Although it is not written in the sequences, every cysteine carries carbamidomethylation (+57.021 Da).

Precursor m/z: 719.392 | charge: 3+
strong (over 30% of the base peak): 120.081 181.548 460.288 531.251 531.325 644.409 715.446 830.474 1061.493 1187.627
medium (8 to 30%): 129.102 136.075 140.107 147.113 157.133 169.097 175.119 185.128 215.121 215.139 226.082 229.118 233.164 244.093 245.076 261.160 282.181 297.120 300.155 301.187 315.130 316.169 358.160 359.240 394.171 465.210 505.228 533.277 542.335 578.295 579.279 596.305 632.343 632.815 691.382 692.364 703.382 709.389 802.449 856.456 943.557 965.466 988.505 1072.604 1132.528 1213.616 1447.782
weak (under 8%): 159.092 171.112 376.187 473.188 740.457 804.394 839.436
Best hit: ENAPAIIFIDEIDAIATK(prop)R
Est. probability: 90%
Lower-ranked matches: -
Mods: propionylation on K18
Elemental formula: C97H158N24O31
Theoretical neutral mass: 2155.1525 Da
Intensity explained: 69%
Bonds covered: 15 of 18
Taxon: Homo sapiens
Stretches of unproven order: E1-N2, P4-I6
Fragment ions:
175.12 y1
359.24 y2
460.29 y3
531.33 y4
644.41 y5
715.45 y6
830.47 y7
943.56 y8
1072.60 y9
1187.63 y10
1447.78 y12
244.09 b2
315.13 b3
596.31 b6
709.39 b7
856.46 b8
1213.62 b11
226.08 b2-H2O
297.12 b3-H2O
394.17 b4-H2O
465.21 b5-H2O
578.30 b6-H2O
579.28 b6-NH3
691.38 b7-H2O
692.36 b7-NH3
839.44 b8-NH3
157.13 internal AI-CO
169.10 internal AP
185.13 internal AI
229.12 internal ID
233.16 internal IF-CO
245.08 internal DE
261.16 internal IF
282.18 internal PAI
300.16 internal IDA
358.16 internal IDE
376.19 internal FID
473.19 internal DEID
505.23 internal FIDE
542.34 internal PAIIF
120.08 immonium F

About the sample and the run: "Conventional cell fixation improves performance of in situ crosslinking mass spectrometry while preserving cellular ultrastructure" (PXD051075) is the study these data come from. Species in the dataset: Escherichia coli and Homo sapiens. Experimental condition: strain: A549; material: cells; treatment: 4% formaldehyde fixation; dose: 1 mM labeling reagent; time: 30 min labeling; medium: Ham's F-12K with 10% FBS. Digested with trypsin. Tandem mass spectra were obtained on Orbitrap Eclipse by means of HCD fragmentation.